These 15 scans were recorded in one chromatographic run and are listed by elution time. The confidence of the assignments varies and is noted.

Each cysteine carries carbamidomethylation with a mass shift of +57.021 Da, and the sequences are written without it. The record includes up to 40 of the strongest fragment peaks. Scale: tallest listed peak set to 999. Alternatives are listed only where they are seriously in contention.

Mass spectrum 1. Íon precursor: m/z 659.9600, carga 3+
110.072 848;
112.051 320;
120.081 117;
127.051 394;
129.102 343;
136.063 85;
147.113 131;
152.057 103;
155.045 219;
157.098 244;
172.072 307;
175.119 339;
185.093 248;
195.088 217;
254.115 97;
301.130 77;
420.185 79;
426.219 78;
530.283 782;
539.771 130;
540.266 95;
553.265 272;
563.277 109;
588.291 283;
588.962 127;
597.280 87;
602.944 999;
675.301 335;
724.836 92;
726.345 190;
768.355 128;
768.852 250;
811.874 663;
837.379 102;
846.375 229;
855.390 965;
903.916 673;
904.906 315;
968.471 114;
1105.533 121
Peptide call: GNPSSSVEDHIEYHGHRG (90%)
Modifications: none | Cleavages seen: 11 of 17 | Order not fixed by the main ion series: G1-N2, P3-S4, E8-D9, G15-G18
What each peak is: 110.07 = Imm-H, 155.05 = b2-NH3, 157.10 = internal PS-CO, 172.07 = b2, 185.09 = internal PS, 195.09 = internal HG, 301.13 = internal YH, 426.22 = y4, 553.27 = y9++, 563.28 = y5, 602.94 = y16+++, 675.30 = y11++, 724.84 = y12++, 726.35 = y6, 768.36 = y13++, 811.87 = y14++, 837.38 = y7-H2O, 846.38 = y15-H2O++, 855.39 = y7, 903.92 = y16++, 968.47 = y8, 1105.53 = y9

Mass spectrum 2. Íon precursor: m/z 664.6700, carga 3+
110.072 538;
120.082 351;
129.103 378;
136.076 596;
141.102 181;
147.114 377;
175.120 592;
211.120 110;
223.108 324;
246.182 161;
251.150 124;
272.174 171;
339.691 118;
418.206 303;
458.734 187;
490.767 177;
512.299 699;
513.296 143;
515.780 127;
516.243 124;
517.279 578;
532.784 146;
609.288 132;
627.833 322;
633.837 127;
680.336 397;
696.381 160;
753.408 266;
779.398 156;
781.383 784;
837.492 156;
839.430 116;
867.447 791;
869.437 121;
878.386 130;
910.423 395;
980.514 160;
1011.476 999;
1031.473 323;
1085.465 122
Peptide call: ARVANPSGNLTETYVQDR with an M+1 precursor (90%)
Modifications: none | Cleavages seen: 11 of 17 | Order not fixed by the main ion series: A1-N5, P6-S7, Q16-D17
What each peak is: 136.08 = Imm-Y, 175.12 = y1, 211.12 = b2-NH3, 339.69 = b7-H2O++, 418.21 = y3, 490.77 = b10++, 512.30 = b5, 517.28 = y4, 532.78 = b11-NH3++, 680.34 = y5, 696.38 = b7, 753.41 = b8, 781.38 = y6, 867.45 = b9, 910.42 = y7, 980.51 = b10, 1011.48 = y8

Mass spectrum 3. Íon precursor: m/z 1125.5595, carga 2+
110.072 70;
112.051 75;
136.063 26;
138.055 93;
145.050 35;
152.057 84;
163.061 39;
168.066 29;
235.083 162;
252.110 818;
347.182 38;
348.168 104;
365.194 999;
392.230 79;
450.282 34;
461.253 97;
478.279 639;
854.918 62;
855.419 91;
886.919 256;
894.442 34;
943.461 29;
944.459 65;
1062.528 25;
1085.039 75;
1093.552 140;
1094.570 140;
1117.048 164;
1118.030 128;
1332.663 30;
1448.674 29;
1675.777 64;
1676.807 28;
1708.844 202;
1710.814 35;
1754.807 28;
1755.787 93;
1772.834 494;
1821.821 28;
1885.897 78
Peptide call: NHILPPMDHSTISLQM(ox)GTNK (90%)
Modifications: oxidation on M16 | Cleavages seen: 6 of 19 | Order not fixed by the main ion series: N1-H2, P6-D8, H9-I12, S13-K20
What each peak is: 110.07 = Imm-H, 235.08 = b2-NH3, 252.11 = b2, 347.18 = b3-H2O, 348.17 = b3-NH3, 365.19 = b3, 450.28 = a4, 461.25 = b4-NH3, 478.28 = b4, 854.92 = y16-CH4SO++, 855.42 = y16-CH4SO++ isotope, 886.92 = y16++, 894.44 = y8, 943.46 = y17++, 1093.55 = precursor-CH4SO++, 1117.05 = precursor-NH3++, 1332.66 = y12, 1675.78 = y15, 1708.84 = y16-CH4SO, 1754.81 = y16-H2O, 1755.79 = y16-NH3, 1772.83 = y16, 1885.90 = y17

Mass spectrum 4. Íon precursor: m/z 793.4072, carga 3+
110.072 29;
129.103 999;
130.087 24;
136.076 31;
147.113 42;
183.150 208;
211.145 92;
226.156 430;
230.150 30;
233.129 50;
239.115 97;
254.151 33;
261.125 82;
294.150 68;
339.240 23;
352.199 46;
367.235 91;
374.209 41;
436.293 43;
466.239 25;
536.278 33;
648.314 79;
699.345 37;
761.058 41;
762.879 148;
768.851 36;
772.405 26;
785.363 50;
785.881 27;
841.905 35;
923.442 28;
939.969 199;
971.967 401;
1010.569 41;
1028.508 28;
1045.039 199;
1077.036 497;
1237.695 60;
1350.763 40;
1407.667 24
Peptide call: PKPIPYIYGSRGPTEADELM(ox)K (90%)
Modifications: oxidation on M20 | Cleavages seen: 10 of 20 | Order not fixed by the main ion series: Y8-D17, E18-L19
What each peak is: 129.10 = y1-H2O, 130.09 = y1-NH3, 136.08 = Imm-Y, 147.11 = y1, 226.16 = b2, 230.15 = y2-CH4SO, 294.15 = y2, 339.24 = internal KPI, 374.21 = internal IPY, 436.29 = b4, 536.28 = y4, 761.06 = y20+++, 785.36 = y14++, 841.91 = y15++, 923.44 = y16++, 939.97 = y17-CH4SO++, 971.97 = y17++, 1028.51 = y18++, 1045.04 = y19-CH4SO++, 1077.04 = y19++

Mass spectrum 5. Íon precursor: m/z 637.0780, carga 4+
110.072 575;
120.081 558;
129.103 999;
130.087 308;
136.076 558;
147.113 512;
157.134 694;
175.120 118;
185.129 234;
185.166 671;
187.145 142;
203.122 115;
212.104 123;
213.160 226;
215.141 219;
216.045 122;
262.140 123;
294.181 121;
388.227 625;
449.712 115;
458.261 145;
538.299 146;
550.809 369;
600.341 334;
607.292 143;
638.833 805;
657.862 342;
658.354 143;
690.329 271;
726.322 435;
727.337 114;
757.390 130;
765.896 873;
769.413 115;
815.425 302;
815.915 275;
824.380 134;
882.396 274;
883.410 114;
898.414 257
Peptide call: IVGELEQM(ox)VSEDVPLDHRVHAR (90%)
Modifications: oxidation on M8 | Cleavages seen: 9 of 21 | Order not fixed by the main ion series: I1-V2, G3-Q7, S10-E11, P14-D16, H17-A21
What each peak is: 110.07 = Imm-H, 175.12 = y1, 185.17 = a2, 213.16 = b2, 388.23 = y6++, 550.81 = y9++, 600.34 = y10++, 657.86 = y11++, 757.39 = y13-NH3++, 765.90 = y13++, 769.41 = b7, 815.43 = y14++

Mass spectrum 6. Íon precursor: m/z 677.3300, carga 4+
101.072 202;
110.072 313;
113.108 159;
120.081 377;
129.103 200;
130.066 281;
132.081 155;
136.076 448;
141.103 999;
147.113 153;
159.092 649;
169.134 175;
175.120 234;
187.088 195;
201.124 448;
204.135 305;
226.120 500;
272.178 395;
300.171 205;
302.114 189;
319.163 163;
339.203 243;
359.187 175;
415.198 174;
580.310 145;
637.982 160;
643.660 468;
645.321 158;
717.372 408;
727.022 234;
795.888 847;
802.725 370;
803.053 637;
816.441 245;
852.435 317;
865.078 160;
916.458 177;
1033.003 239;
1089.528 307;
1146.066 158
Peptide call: IWDLNMEN(deam)RPVETYQVHEYLR (50%); alternatively IWDLNMENRPVETYQ(deam)VHEYLR (30%); alternatively IWDLN(deam)MENRPVETYQVHEYLR (10%); alternatively IWDLNMENRPVETYQVHEYLR with an M+1 precursor (10%)
What each peak is under the best match: 101.07 = Imm-Q, 110.07 = Imm-H, 136.08 = Imm-Y, 159.09 = Imm-W, 175.12 = y1, 272.18 = a2, 300.17 = b2, 302.11 = internal WD, 359.19 = y5++, 415.20 = b3, 580.31 = y4, 645.32 = y15+++, 717.37 = y5, 727.02 = y17+++, 803.05 = y19+++, 816.44 = y6, 865.08 = y20+++, 1033.00 = y16++

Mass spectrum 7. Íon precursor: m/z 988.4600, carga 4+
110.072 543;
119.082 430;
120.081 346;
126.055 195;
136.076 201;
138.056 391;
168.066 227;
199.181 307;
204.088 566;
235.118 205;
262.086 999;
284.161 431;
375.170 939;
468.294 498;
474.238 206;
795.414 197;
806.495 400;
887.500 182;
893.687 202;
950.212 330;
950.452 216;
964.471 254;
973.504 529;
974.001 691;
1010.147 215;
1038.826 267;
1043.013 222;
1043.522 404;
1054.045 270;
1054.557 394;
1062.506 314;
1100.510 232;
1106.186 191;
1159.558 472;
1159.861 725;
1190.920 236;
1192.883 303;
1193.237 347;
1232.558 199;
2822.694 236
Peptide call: TCLVCMASFCQEHLQPHFDSPAFQDHPLQPPVR with an M+1 precursor (75%); alternatively TCLVCMASFCQEHLQPHFDSPAFQ(deam)DHPLQPPVR (15%)
What each peak is under the best match: 110.07 = Imm-H, 120.08 = Imm-F, 262.09 = b2, 375.17 = b3, 468.29 = y4, 474.24 = b4, 806.50 = y7, 1038.83 = y26+++, 1043.01 = y18++, 1043.52 = y18++ isotope, 1062.51 = y27+++, 1106.19 = y28+++

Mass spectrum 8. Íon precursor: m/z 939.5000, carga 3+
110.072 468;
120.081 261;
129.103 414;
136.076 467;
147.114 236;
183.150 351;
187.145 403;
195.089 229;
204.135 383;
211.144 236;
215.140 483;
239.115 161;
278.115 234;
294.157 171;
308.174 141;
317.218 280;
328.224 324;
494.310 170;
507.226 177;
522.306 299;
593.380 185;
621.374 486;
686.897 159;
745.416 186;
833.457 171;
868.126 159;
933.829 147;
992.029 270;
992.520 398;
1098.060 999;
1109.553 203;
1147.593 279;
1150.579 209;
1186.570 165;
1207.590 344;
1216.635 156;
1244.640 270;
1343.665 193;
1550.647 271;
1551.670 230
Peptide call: TLIGHVPDQREIISFGSGYGGNSLLGK with an M+1 precursor (90%)
Modifications: none | Cleavages seen: 11 of 26 | Order not fixed by the main ion series: T1-L2, G4-H5, P7-D8, Q9-I13, S14-F15, G16-Y19, G20-L24
What each peak is: 110.07 = Imm-H, 120.08 = Imm-F, 129.10 = y1-H2O, 136.08 = Imm-Y, 147.11 = y1, 187.15 = a2, 195.09 = internal GH, 204.14 = y2, 215.14 = b2, 278.12 = internal GYG, 294.16 = internal GHV, 308.17 = internal IGH, 317.22 = y3, 328.22 = b3, 494.31 = a5, 522.31 = b5, 593.38 = a6, 621.37 = b6, 745.42 = y8, 833.46 = b8, 992.03 = y19++, 1098.06 = y21++, 1109.55 = y12, 1147.59 = y22++, 1244.64 = y24++, 1343.67 = y14

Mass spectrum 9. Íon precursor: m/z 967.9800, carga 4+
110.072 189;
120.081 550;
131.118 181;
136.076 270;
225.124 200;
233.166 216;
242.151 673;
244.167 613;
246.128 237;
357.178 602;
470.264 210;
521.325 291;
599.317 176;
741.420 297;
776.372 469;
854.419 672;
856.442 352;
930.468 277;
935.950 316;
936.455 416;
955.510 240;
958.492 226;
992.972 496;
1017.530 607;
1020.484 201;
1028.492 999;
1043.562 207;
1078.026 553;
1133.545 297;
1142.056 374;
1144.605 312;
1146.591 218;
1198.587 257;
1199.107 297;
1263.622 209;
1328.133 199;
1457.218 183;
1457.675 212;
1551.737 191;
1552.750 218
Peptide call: IQDLTGLDVSTAEELQVANYGVGGQYEPHFDFARK with an M+1 precursor (90%)
Modifications: none | Cleavages seen: 16 of 34 | Order not fixed by the main ion series: I1-Q2, T5-L7, S10-E14, G21-V22, G23-E27, P28-D31, F32-K35
What each peak is: 110.07 = Imm-H, 120.08 = Imm-F, 136.08 = Imm-Y, 225.12 = b2-NH3, 242.15 = b2, 357.18 = b3, 470.26 = b4, 521.33 = y4, 741.42 = b7, 776.37 = y13++, 854.42 = y15++, 856.44 = b8, 935.95 = y16++, 936.46 = y16++ isotope, 955.51 = b9, 992.97 = y17++, 1017.53 = y8, 1028.49 = y18++, 1078.03 = y19++, 1133.55 = y31+++, 1142.06 = y20++, 1198.59 = y21++, 1457.22 = y26++, 1551.74 = y13, 1552.75 = y13 isotope

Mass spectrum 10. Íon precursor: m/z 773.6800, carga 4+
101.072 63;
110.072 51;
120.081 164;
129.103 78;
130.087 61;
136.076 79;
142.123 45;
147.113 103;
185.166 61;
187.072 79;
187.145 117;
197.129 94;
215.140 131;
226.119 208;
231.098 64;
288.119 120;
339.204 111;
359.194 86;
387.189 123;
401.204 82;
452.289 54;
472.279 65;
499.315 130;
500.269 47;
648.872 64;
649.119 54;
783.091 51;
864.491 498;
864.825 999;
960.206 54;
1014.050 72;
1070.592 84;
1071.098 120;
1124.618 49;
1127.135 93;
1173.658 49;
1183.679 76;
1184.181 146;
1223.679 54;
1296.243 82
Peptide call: ITEGVPQLLIVLTADRSGDDVRNPSVVVK with an M+1 precursor (50%); alternatively ITEGVPQ(deam)LLIVLTADRSGDDVRNPSVVVK (35%)
What each peak is under the best match: 101.07 = Imm-Q, 129.10 = y1-H2O, 130.09 = y1-NH3, 147.11 = y1, 187.15 = a2, 197.13 = b2-H2O, 215.14 = b2, 288.12 = internal TEG, 339.20 = internal PQL, 387.19 = internal TEGV, 401.20 = b4, 452.29 = internal PQLL, 472.28 = a5, 499.32 = y9++, 500.27 = b5, 864.49 = y24+++, 864.83 = y24+++ isotope, 1014.05 = y19++, 1070.59 = y20++, 1071.10 = y20++ isotope, 1127.14 = y21++, 1183.68 = y22++, 1184.18 = y22++ isotope, 1296.24 = y24++

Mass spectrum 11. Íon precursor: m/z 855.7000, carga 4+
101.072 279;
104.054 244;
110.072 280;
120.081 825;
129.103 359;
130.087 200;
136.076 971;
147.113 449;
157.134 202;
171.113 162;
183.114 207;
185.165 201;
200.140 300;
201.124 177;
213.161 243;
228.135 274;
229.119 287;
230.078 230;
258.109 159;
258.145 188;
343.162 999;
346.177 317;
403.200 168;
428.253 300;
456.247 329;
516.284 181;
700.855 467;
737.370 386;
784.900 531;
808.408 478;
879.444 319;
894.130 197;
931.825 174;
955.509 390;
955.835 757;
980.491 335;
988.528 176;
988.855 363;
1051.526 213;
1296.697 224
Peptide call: LDNLVAILDINRLGQSDPAPLQHQMDIYQK with an M+1 precursor (60%); alternatively LDNLVAILDIN(deam)RLGQSDPAPLQHQMDIYQK (20%); alternatively LDNLVAILDINRLGQ(deam)SDPAPLQHQMDIYQK (10%)
What each peak is under the best match: 101.07 = Imm-Q, 104.05 = Imm-M, 110.07 = Imm-H, 129.10 = y1-H2O, 130.09 = y1-NH3, 136.08 = Imm-Y, 147.11 = y1, 171.11 = internal VA, 185.17 = internal LV-CO, 200.14 = internal NL-CO, 201.12 = a2, 213.16 = internal LV, 228.14 = internal NL, 229.12 = b2, 230.08 = internal DN, 258.15 = y2-NH3, 343.16 = b3, 428.25 = a4, 456.25 = b4, 700.86 = y11++, 784.90 = y13++, 894.13 = y23+++, 931.83 = y24+++, 988.53 = y26+++, 988.86 = y26+++ isotope

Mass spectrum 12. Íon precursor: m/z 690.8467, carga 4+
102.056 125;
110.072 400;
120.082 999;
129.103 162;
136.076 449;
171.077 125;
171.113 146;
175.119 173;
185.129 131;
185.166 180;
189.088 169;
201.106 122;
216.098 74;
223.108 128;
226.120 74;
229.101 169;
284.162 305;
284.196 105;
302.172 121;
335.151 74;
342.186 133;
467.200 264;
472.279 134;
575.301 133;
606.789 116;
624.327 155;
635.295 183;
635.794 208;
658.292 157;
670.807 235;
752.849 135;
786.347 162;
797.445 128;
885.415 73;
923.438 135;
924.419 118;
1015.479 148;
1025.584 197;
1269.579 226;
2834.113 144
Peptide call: STIVAIFPSPMLYAGPTEVQWHCR (90%)
Modifications: only the fixed ones | Cleavages seen: 11 of 23 | Order not fixed by the main ion series: S1-T2, V4-A5, I6-Y13, P16-E18, W21-H22
What each peak is: 102.06 = Imm-E, 110.07 = Imm-H, 120.08 = Imm-F, 136.08 = Imm-Y, 171.08 = b2-H2O, 171.11 = internal VA, 175.12 = y1, 185.13 = internal AI, 189.09 = b2, 201.11 = internal PM-CO, 226.12 = internal AGP, 229.10 = internal PM, 284.16 = b3-H2O, 284.20 = internal IVA, 302.17 = b3, 335.15 = y2, 342.19 = internal PML, 472.28 = b5, 606.79 = y9++, 635.30 = y10++, 635.79 = y10++ isotope, 658.29 = y4, 670.81 = y11++, 786.35 = y5, 885.42 = y6, 1269.58 = y10

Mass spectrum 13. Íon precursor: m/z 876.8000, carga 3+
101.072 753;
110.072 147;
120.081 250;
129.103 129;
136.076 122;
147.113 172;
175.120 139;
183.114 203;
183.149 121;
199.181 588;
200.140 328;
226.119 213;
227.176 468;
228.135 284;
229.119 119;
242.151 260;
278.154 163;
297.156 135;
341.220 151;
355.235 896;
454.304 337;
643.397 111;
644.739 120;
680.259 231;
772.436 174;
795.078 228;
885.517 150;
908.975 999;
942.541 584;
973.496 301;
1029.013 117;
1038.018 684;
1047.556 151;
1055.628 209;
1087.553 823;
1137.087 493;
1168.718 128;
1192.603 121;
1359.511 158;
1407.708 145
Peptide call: LLQVVEEPQALAAFLRDEQAQMK with an M+1 precursor (90%)
Modifications: none | Cleavages seen: 9 of 22 | Order not fixed by the main ion series: P8-L11, A12-Q21
What each peak is: 101.07 = Imm-Q, 120.08 = Imm-F, 129.10 = y1-H2O, 147.11 = y1, 199.18 = a2, 200.14 = internal QV-CO, 226.12 = internal PQ, 227.18 = b2, 228.14 = internal QV, 229.12 = internal VE, 242.15 = internal LQ, 278.15 = y2, 297.16 = internal PQA, 341.22 = internal LQV, 355.24 = b3, 454.30 = b4, 908.98 = y16++, 973.50 = y17++, 1029.01 = y18-H2O++, 1038.02 = y18++, 1087.55 = y19++, 1137.09 = y20++, 1192.60 = y21-NH3++, 1407.71 = y12

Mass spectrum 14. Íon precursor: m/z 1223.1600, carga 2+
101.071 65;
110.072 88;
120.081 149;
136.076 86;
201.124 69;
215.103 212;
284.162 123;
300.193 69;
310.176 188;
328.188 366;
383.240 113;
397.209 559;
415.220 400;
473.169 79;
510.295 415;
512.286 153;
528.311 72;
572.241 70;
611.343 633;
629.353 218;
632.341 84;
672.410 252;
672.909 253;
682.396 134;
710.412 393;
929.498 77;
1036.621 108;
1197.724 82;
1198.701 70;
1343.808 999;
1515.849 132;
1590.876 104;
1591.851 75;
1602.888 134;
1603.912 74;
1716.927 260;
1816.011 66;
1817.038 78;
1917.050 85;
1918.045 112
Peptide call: (carb)-ATLSLTVNSGDPPLGALLAVEHVK (90%)
Modifications: carbamylation on the N-terminus | Cleavages seen: 11 of 23 | Order not fixed by the main ion series: A1-L5, G10-D11, P12-L14, G15-L18, H22-K24
What each peak is: 110.07 = Imm-H, 201.12 = internal LS, 383.24 = y3, 512.29 = y4, 611.34 = y5, 672.41 = y13++, 672.91 = y13++ isotope, 682.40 = y6, 1036.62 = y10, 1343.81 = y13, 1515.85 = y15, 1602.89 = y16, 1716.93 = y17, 1816.01 = y18, 1917.05 = y19, 1918.05 = y19 isotope

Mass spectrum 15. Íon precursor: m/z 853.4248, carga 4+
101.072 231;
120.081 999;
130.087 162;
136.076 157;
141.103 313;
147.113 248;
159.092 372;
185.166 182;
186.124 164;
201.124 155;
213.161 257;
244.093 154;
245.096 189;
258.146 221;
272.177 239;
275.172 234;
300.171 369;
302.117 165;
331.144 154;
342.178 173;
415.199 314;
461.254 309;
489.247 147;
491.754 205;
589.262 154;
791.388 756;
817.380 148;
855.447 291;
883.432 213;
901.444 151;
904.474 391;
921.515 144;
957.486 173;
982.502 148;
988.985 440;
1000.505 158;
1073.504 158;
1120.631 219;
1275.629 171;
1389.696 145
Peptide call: IWDVSVNSVVSTFPM(ox)GSTVLDQQLGCLWQK (90%)
Modifications: oxidation on M15 | Cleavages seen: 11 of 29 | Order not fixed by the main ion series: I1-W2, V4-S8, V10-F13, P14-L20, D21-Q23, G25-L27
What each peak is: 101.07 = Imm-Q, 120.08 = Imm-F, 130.09 = y1-NH3, 147.11 = y1, 159.09 = Imm-W, 185.17 = internal VL-CO, 201.12 = internal TV, 213.16 = internal VL, 244.09 = internal DQ, 245.10 = internal PM(ox), 258.15 = y2-NH3, 272.18 = a2, 275.17 = y2, 300.17 = b2, 302.12 = internal WD, 331.14 = internal LGC, 415.20 = b3, 461.25 = y3, 791.39 = y6, 883.43 = b8-H2O, 901.44 = b8, 904.47 = y7, 982.50 = b9-H2O, 988.99 = y17++, 1000.51 = b9, 1275.63 = y10

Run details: Source organism: Homo sapiens. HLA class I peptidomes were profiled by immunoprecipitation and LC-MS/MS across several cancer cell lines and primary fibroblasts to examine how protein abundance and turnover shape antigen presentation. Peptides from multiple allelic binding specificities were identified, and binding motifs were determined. Spectra were acquired by HCD fragmentation.